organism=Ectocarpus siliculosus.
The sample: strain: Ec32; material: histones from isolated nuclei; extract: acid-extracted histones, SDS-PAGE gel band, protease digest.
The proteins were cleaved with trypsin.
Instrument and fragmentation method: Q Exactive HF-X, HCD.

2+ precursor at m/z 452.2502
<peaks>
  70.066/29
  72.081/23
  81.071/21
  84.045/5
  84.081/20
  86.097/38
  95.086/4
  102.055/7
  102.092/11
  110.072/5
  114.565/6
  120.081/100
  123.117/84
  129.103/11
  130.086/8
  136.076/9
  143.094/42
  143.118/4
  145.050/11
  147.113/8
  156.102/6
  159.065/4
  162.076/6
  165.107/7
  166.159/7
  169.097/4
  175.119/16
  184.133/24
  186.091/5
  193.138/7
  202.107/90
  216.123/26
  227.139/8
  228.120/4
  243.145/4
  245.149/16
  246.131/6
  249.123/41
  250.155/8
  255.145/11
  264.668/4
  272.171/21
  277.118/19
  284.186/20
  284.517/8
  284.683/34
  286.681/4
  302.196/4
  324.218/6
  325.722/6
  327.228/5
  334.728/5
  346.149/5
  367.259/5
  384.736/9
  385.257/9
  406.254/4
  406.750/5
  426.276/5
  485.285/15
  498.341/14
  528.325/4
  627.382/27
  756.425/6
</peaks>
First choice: FEELLPR
Estimated confidence: firm, 99%
Calculated monoisotopic mass: 902.4862 Da
Error: -0.4 ppm
Explained intensity: 35%
Bonds covered: 6 of 6
Organism: Ectocarpus siliculosus
Observed mass: 902.486 Da
Residues whose order the peaks leave open: none
Fragment assignments:
<peaks>
  70.066/29 immonium P
  72.081/23 unknown
  81.071/21 unknown
  84.045/5 immonium E-H2O
  84.081/20 unknown
  86.097/38 immonium L/I
  95.086/4 unknown
  102.055/7 immonium E
  102.092/11 unknown
  110.072/5 unknown
  114.565/6 unknown
  120.081/100 immonium F
  123.117/84 unknown
  129.103/11 unknown
  130.086/8 unknown
  136.076/9 unknown
  143.094/42 unknown
  143.118/4 unknown
  145.050/11 unknown
  147.113/8 unknown
  156.102/6 unknown
  159.065/4 unknown
  162.076/6 unknown
  165.107/7 unknown
  166.159/7 unknown
  169.097/4 unknown
  175.119/16 y1
  184.133/24 unknown
  186.091/5 unknown
  193.138/7 unknown
  202.107/90 unknown
  216.123/26 unknown
  227.139/8 unknown
  228.120/4 unknown
  243.145/4 unknown
  245.149/16 unknown
  246.131/6 unknown
  249.123/41 a2
  250.155/8 unknown
  255.145/11 y2-NH3
  264.668/4 unknown
  272.171/21 y2
  277.118/19 b2
  284.186/20 unknown
  284.517/8 unknown
  284.683/34 unknown
  286.681/4 unknown
  302.196/4 unknown
  324.218/6 unknown
  325.722/6 unknown
  327.228/5 unknown
  334.728/5 unknown
  346.149/5 unknown
  367.259/5 unknown
  384.736/9 unknown
  385.257/9 y3
  406.254/4 unknown
  406.750/5 unknown
  426.276/5 unknown
  485.285/15 unknown
  498.341/14 y4
  528.325/4 unknown
  627.382/27 y5
  756.425/6 y6
</peaks>